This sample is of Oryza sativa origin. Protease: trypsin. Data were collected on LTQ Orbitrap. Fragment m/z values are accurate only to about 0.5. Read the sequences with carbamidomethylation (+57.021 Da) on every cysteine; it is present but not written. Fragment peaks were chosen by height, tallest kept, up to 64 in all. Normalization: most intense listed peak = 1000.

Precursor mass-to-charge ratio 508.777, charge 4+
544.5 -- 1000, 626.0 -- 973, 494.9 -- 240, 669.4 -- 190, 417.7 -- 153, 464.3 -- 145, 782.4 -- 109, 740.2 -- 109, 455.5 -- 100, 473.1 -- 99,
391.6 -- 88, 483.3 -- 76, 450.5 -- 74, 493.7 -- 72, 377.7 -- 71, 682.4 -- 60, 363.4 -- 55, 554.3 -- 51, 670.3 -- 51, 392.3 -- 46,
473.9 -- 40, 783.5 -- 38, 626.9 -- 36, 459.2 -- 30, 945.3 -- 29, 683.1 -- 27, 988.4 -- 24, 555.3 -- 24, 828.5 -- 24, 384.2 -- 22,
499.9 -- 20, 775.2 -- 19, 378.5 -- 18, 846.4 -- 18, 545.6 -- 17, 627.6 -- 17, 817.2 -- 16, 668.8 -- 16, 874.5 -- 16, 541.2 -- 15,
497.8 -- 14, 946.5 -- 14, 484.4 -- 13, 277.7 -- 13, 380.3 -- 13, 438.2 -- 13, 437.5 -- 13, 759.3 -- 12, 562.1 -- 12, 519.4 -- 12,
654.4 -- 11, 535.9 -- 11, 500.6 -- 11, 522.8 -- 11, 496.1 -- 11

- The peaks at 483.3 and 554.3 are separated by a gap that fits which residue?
  That is a gap of 71.0, so it matches alanine (A) (residue mass 71.0).

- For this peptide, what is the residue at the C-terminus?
  Arginine, written R.

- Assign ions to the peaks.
  988.4  y9
494.9  y9++
544.5  y10++
626.0  y11++
417.7  y11+++
682.4  y12++
455.5  y12+++
740.2  y13++
384.2  b4
483.3  b5
554.3  b6
669.4  b7
782.4  b8
391.6  b8++
473.1  b9++
464.3  b9-H2O++
484.4  b5 isotope
555.3  b6 isotope
783.5  b8 isotope

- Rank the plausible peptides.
  KLAAVADLYVNDAFGTAHR
Probability: 0.99

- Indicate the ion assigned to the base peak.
  The identity of the m/z 544.5 peak is y10++: the last 10 residues (VNDAFGTAHR), charge 2+.

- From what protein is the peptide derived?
  Phosphoglycerate kinase (Os02g0169300, B9EZR6), residues 137 to 155.

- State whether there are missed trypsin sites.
  The missed-cleavage count is 1, with no cut after K1.

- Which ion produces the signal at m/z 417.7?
  m/z: 417.7 | Ion: y11+++ | Description: the last 11 residues (YVNDAFGTAHR), charge 3+